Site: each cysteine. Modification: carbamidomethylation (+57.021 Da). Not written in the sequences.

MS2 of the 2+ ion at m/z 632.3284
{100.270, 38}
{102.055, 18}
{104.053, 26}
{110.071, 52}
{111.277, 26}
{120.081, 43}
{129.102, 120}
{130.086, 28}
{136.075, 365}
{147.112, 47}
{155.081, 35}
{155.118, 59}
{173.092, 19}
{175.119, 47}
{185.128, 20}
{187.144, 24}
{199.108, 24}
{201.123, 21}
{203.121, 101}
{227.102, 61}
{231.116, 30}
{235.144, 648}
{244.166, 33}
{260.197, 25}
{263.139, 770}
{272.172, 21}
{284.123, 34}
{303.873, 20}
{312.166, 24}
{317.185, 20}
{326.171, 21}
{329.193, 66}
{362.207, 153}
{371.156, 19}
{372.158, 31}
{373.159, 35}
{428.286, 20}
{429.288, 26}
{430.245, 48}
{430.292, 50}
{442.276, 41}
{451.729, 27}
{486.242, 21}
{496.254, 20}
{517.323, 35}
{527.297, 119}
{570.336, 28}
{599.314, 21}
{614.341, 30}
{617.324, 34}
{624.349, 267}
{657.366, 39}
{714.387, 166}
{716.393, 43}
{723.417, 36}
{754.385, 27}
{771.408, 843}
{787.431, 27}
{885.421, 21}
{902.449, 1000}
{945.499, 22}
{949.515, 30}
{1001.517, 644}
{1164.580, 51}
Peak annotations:
| m/z | ion |
|---|---|
| 175.119 | y1 |
| 272.172 | y2 |
| 329.193 | y3 |
| 442.276 | y4 |
| 570.336 | y5 |
| 657.366 | y6 |
| 714.387 | y7 |
| 771.408 | y8 |
| 902.449 | y9 |
| 451.729 | y9++ |
| 1001.517 | y10 |
| 1164.580 | y11 |
| 263.139 | b2 |
| 362.207 | b3 |
| 312.166 | y3-NH3 |
| 754.385 | y8-NH3 |
| 885.421 | y9-NH3 |
| 235.144 | a2 |
| 155.081 | internal-GP |
| 203.121 | internal-VM-CO |
| 231.116 | internal-VM |
| 104.053 | M immonium |
| 136.075 | Y immonium |
Best match: VYVMGGSQLGPR
P(correct): 99%
Monoisotopic mass: 1262.6441 Da | Error: -1.5 ppm | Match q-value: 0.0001 | Source protein: Kelch-like protein 31 (KLHL31, Q9H511) | Location: 515-526 | Organism: Homo sapiens | Neutral mass: 1262.642 Da

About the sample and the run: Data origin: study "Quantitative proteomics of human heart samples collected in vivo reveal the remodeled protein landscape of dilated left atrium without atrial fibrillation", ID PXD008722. Sample species: Homo sapiens. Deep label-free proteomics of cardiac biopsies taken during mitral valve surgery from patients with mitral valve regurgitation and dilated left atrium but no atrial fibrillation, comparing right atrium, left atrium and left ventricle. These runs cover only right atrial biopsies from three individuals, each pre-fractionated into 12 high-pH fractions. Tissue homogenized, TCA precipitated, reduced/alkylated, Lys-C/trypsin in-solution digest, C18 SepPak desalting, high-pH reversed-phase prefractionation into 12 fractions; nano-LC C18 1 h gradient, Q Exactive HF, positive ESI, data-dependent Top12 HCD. Recorded for this sample: material: right atrium biopsy; clinical group: mitral valve regurgitation; fraction: 2. Protein cleavage by trypsin. Note that fragmentation was by HCD.